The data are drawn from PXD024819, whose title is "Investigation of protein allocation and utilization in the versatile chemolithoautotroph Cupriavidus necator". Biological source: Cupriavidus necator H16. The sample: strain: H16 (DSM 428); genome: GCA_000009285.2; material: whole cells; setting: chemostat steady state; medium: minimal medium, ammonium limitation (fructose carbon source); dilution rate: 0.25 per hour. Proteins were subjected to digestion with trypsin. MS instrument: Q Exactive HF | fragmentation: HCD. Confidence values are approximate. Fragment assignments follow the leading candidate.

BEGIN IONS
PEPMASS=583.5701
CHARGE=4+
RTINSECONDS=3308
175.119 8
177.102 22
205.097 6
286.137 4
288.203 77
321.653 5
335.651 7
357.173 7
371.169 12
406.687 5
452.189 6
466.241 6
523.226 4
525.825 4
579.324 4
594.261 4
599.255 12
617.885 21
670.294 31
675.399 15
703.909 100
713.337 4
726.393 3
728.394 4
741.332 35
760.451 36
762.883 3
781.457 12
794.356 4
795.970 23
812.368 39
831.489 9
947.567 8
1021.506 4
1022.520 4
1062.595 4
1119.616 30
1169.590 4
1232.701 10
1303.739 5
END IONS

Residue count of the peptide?
Residue count: 23.

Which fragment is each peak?
175.119 (y1) | 288.203 (y2) | 781.457 (y7) | 525.825 (y9^2) | 617.885 (y11^2) | 675.399 (y12^2) | 703.909 (y13^2) | 760.451 (y14^2) | 795.970 (y15^2) | 831.489 (y16^2) | 452.189 (b5) | 599.255 (b6) | 670.294 (b7) | 335.651 (b7^2) | 741.332 (b8) | 371.169 (b8^2) | 812.368 (b9) | 406.687 (b9^2) | 794.356 (b9-18) | 713.337 (a8) | 286.137 (internal LGD)

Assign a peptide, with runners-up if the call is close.
GHGEAFAAALGDALLRPAPLDLR
Confidence: 99%
Another precursor seems to contribute: SLREELYEFIYQR (3+), giving 466.241 (y3) | 579.324 (y4) | 726.393 (y5) | 728.394 (b6)